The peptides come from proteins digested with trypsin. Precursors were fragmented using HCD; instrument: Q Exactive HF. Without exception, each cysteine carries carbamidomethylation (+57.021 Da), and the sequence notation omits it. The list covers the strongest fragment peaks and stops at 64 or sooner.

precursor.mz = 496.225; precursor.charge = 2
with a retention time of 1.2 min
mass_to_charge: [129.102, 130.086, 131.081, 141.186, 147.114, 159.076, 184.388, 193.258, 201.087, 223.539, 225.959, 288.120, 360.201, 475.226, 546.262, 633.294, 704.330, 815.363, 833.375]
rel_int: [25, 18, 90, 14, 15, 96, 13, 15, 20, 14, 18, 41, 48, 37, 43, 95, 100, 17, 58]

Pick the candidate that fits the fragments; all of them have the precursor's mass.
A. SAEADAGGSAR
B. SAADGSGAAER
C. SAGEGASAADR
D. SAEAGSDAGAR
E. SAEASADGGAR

SAEASADGGAR, choice E. Number of matched b and y ions: 5 for A, 2 for B, 2 for C, 5 for D and 8 for E.

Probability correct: 0.99
Annotation:
131.081  a2
159.076  b2
201.087  internal AE
288.120  b3
360.201  y4
475.226  y5
546.262  y6
633.294  y7
704.330  y8
815.363  y9-18
833.375  y9